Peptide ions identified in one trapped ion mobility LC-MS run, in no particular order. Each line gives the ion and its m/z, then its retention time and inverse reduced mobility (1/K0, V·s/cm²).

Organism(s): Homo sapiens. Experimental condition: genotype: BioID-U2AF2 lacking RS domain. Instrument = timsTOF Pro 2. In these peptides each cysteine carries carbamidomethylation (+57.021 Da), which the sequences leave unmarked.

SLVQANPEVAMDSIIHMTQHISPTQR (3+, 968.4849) RT 90.6 min; 1/K0 = 1.111
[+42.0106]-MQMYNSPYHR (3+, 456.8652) RT 26.8 min; 1/K0 = 0.782
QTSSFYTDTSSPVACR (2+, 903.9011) RT 52.2 min; 1/K0 = 1.120
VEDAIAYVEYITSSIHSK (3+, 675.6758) RT 92.9 min; 1/K0 = 0.981
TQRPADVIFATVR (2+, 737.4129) RT 61.3 min; 1/K0 = 1.048
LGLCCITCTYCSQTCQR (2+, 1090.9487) RT 63.4 min; 1/K0 = 1.211
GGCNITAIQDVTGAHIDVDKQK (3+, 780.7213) RT 59.8 min; 1/K0 = 1.065
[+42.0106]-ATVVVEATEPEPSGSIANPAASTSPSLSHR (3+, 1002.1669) RT 76.5 min; 1/K0 = 1.063
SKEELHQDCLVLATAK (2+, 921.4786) RT 43.9 min; 1/K0 = 1.153
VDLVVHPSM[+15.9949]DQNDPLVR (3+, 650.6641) RT 60.9 min; 1/K0 = 0.873
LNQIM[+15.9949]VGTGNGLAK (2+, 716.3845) RT 51.7 min; 1/K0 = 1.024
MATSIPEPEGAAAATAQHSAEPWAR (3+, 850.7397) RT 65.2 min; 1/K0 = 1.096
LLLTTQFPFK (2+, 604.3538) RT 83.4 min; 1/K0 = 0.938
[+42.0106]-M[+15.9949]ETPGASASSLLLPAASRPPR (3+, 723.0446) RT 73.0 min; 1/K0 = 1.025
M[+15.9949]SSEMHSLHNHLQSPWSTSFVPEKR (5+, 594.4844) RT 52.9 min; 1/K0 = 0.924
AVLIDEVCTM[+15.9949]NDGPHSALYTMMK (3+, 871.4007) RT 76.5 min; 1/K0 = 1.006
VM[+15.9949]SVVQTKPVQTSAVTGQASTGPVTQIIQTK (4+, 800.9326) RT 67.3 min; 1/K0 = 1.069
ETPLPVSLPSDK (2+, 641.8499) RT 65.0 min; 1/K0 = 0.959
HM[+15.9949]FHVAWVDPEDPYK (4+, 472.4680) RT 61.4 min; 1/K0 = 0.858
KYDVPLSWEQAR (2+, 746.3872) RT 59.1 min; 1/K0 = 1.052
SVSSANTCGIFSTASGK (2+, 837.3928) RT 53.6 min; 1/K0 = 1.076
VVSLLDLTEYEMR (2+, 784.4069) RT 91.8 min; 1/K0 = 1.063
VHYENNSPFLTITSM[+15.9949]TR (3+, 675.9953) RT 61.6 min; 1/K0 = 0.885
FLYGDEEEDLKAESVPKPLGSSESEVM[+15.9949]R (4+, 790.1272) RT 67.4 min; 1/K0 = 1.010
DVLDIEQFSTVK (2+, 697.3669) RT 79.9 min; 1/K0 = 0.992
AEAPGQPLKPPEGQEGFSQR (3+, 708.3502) RT 48.2 min; 1/K0 = 0.906
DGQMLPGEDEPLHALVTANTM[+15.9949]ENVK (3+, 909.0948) RT 76.9 min; 1/K0 = 1.026
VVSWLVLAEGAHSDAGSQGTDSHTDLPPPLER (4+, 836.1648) RT 81.9 min; 1/K0 = 1.052
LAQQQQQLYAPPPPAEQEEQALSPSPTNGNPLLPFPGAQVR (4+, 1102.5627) RT 92.1 min; 1/K0 = 1.029
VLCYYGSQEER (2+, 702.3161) RT 41.6 min; 1/K0 = 0.992
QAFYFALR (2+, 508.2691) RT 70.5 min; 1/K0 = 0.866
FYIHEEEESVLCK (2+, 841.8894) RT 57.4 min; 1/K0 = 1.120
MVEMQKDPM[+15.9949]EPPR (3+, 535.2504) RT 35.1 min; 1/K0 = 0.870
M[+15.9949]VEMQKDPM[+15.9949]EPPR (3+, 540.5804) RT 30.6 min; 1/K0 = 0.862
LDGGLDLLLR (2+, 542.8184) RT 83.0 min; 1/K0 = 0.891
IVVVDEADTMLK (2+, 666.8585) RT 71.0 min; 1/K0 = 0.996
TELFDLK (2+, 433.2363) RT 61.7 min; 1/K0 = 0.815
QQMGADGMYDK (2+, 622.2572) RT 36.5 min; 1/K0 = 0.939
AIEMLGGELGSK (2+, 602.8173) RT 61.9 min; 1/K0 = 0.934
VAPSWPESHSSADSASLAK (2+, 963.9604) RT 48.2 min; 1/K0 = 1.179
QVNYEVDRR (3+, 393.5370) RT 29.3 min; 1/K0 = 0.737
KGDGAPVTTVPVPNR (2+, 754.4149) RT 43.3 min; 1/K0 = 1.022
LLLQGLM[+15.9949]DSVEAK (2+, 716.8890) RT 71.0 min; 1/K0 = 1.045
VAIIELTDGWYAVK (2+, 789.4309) RT 89.6 min; 1/K0 = 1.081
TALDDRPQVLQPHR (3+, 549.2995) RT 41.3 min; 1/K0 = 0.863
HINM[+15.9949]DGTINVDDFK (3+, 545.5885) RT 54.8 min; 1/K0 = 0.889
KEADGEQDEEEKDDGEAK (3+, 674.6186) RT 27.9 min; 1/K0 = 0.929
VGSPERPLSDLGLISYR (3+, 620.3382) RT 72.2 min; 1/K0 = 0.896
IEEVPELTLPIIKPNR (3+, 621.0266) RT 82.3 min; 1/K0 = 0.961
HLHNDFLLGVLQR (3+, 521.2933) RT 69.2 min; 1/K0 = 0.834
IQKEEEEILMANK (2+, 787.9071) RT 47.0 min; 1/K0 = 1.085